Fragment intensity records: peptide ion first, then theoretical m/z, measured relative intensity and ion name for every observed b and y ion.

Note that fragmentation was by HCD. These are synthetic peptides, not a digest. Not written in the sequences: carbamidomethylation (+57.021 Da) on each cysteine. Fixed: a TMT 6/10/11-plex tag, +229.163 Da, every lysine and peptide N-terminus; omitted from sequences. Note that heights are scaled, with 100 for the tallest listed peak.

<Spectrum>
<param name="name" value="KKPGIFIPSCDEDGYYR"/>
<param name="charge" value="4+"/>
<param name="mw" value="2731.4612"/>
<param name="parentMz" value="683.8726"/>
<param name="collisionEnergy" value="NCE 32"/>
<mz>679.960 453.642 736.502 491.337 1261.479 631.243 558.267 606.426 1164.426 917.364 673.294 404.620 802.337 1077.394 552.699 644.385 828.544 175.119 338.182 472.847 549.884 725.741 315.567 501.246 523.688 539.201 687.399 966.073 366.925</mz>
<intensity>100 82 75 68 38 30 26 24 21 16 15 14 13 13 8 7 7 5 4 4 3 3 2 2 2 2 2 2 1</intensity>
<ion>"b6²⁺" "b6³⁺" "b7²⁺" "b7³⁺" "y10" "y10²⁺" "y4" "b5²⁺" "y9" "y7" "y5" "b5³⁺" "y6" "y8" "b9³⁺" "b11³⁺" "b9²⁺" "y1" "y2" "b2²⁺" "b4²⁺" "b13³⁺" "b2³⁺" "y3" "b8³⁺" "y8²⁺" "b12³⁺" "b11²⁺" "b4³⁺"</ion>
</Spectrum>

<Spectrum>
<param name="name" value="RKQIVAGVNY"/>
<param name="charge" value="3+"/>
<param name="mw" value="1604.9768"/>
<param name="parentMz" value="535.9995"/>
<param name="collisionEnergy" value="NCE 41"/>
<mz>606.403 577.892 182.081 542.374 492.840 712.959 655.937 436.298 296.124 372.268 1211.799 386.271 735.404</mz>
<intensity>100 29 23 23 15 14 12 7 4 3 3 2 2</intensity>
<ion>"b7²⁺" "b6²⁺" "y1" "b5²⁺" "b4²⁺" "b9²⁺" "b8²⁺" "b3²⁺" "y2" "b2²⁺" "b7" "b1" "y7"</ion>
</Spectrum>

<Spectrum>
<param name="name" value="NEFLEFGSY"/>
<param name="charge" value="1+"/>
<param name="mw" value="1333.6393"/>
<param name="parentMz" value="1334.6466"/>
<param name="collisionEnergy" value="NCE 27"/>
<mz>862.451 1009.519 733.408 1153.573 1066.541 620.324 473.256 344.213</mz>
<intensity>100 65 50 37 36 34 21 8</intensity>
<ion>"b5" "b6" "b4" "b8" "b7" "b3" "b2" "b1"</ion>
</Spectrum>

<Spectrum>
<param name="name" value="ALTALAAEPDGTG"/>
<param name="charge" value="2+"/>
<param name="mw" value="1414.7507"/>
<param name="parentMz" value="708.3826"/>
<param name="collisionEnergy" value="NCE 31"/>
<mz>970.577 446.188 770.497 841.534 699.460 586.376 515.339 301.207 414.291 177.087 234.108 575.231 349.135 1182.657 1239.678</mz>
<intensity>100 89 56 55 48 32 10 8 8 4 3 3 2 2 1</intensity>
<ion>"b8" "y5" "b6" "b7" "b5" "b4" "b3" "b1" "b2" "y2" "y3" "y6" "y4" "b10" "b11"</ion>
</Spectrum>

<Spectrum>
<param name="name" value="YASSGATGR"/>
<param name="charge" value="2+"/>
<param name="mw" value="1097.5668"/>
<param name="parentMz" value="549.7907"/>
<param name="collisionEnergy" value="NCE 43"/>
<mz>175.119 464.271 695.356 766.393 551.303 232.140 638.335 635.311 461.247 706.348 333.188</mz>
<intensity>100 34 26 16 14 12 10 7 6 6 5</intensity>
<ion>"y1" "b2" "b5" "b6" "b3" "y2" "b4" "y7" "y5" "y8" "y3"</ion>
</Spectrum>

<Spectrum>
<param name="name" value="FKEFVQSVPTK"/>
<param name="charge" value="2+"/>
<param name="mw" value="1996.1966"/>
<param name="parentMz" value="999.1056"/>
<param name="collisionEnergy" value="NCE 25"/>
<mz>574.376 1423.835 712.421 376.276 1109.676 1237.734 1324.767 760.477 863.539 888.535 673.445 1134.672 1263.715 734.497 1010.608 662.887 810.990 811.471 377.239</mz>
<intensity>100 60 13 10 10 10 10 9 9 9 7 7 6 5 5 3 3 3 1</intensity>
<ion>"y3" "b8" "b8²⁺" "y1" "b5" "b6" "b7" "y5" "b3" "y6" "y4" "y8" "y9" "b2" "b4" "b7²⁺" "y10²⁺" "b10²⁺" "b1"</ion>
</Spectrum>

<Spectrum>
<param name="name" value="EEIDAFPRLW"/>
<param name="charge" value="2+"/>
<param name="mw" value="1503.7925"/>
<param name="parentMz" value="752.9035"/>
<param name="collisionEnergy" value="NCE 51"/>
<mz>716.366 488.255 359.213 787.404 601.339 205.097 789.441 571.335 318.181 718.404 934.472 474.282</mz>
<intensity>100 46 30 16 12 10 10 8 5 3 2 1</intensity>
<ion>"b4" "b2" "b1" "b5" "b3" "y1" "y6" "y4" "y2" "y5" "b6" "y3"</ion>
</Spectrum>

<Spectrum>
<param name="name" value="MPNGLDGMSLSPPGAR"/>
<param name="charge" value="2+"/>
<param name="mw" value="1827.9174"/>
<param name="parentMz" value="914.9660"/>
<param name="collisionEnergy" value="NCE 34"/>
<mz>915.472 361.211 972.493 1468.721 857.439 497.283 1332.649 584.315 734.864 1087.520 175.119 1257.626 572.306 784.431 1045.501 1132.533 1245.617 1371.669 400.230 629.328 697.399 742.412 1200.604</mz>
<intensity>100 31 23 21 11 9 5 4 4 4 3 3 2 2 2 2 2 2 1 1 1 1 1</intensity>
<ion>"y9" "b1" "y10" "y15" "b6" "y5" "b11" "y6" "y15²⁺" "y11" "y1" "y13" "b3" "y8" "b8" "b9" "b10" "y14" "y4" "b4" "y7" "b5" "y12"</ion>
</Spectrum>

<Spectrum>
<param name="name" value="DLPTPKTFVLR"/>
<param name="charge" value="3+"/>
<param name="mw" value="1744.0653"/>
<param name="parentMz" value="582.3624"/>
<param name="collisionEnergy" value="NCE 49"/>
<mz>345.197 175.119 458.281 656.382 555.850 545.353 555.334 606.374 635.388 288.203 644.403 534.340 387.271 1089.698 679.908 700.945 595.877 729.442 1287.799</mz>
<intensity>100 71 44 11 8 7 7 7 7 6 6 5 4 4 3 3 2 2 1</intensity>
<ion>"b1" "y1" "b2" "b4" "b6²⁺" "y7²⁺" "b3" "b7²⁺" "y5" "y2" "y9²⁺" "y4" "y3" "y7" "b8²⁺" "y10²⁺" "y8²⁺" "b9²⁺" "y9"</ion>
</Spectrum>